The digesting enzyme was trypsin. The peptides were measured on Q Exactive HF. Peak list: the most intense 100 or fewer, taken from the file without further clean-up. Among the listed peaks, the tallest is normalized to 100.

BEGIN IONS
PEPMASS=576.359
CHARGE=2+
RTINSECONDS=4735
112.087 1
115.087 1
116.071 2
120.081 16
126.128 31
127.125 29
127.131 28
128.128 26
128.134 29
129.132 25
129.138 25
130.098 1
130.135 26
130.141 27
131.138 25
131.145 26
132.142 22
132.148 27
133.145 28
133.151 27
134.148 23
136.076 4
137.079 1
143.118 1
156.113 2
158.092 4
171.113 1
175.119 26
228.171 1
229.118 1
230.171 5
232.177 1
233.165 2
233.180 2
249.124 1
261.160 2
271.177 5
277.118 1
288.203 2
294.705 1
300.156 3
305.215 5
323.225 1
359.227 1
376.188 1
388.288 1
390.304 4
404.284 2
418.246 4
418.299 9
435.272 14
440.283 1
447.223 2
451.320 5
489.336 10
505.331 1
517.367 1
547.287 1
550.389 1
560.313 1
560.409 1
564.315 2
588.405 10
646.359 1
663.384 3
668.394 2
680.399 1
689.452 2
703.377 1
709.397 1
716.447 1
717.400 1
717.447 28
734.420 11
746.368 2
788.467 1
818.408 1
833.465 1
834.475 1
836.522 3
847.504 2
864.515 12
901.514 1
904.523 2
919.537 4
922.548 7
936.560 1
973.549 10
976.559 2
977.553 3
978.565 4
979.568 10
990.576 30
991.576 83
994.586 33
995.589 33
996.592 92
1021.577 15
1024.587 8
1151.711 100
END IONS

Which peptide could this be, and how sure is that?
(tmtpro)-IAVEFLR
Assignment confidence: 0.99
Other candidates: none close

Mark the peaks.
112.087 (immonium R-NH3), 120.081 (immonium F), 126.128 (reporter ion), 127.125 (reporter ion), 127.131 (reporter ion), 128.128 (reporter ion), 128.134 (reporter ion), 129.132 (reporter ion), 129.138 (reporter ion), 130.135 (reporter ion), 130.141 (reporter ion), 131.138 (reporter ion), 131.145 (reporter ion), 132.142 (reporter ion), 132.148 (reporter ion), 133.145 (reporter ion), 133.151 (reporter ion), 134.148 (reporter ion), 158.092 (y1-NH3), 175.119 (y1), 271.177 (y2-NH3), 288.203 (y2), 300.156 (int. AVE), 305.215 (tag ion), 376.188 (int. VEF), 390.304 (a1), 418.246 (y3-NH3), 418.299 (b1), 435.272 (y3), 447.223 (int. AVEF), 489.336 (b2), 547.287 (y4-NH3), 560.409 (a3), 564.315 (y4), 588.405 (b3), 646.359 (y5-NH3), 663.384 (y5), 689.452 (a4), 717.400 (y6-NH3), 717.447 (b4), 734.420 (y6), 836.522 (a5), 864.515 (b5), 1151.711 (precursor)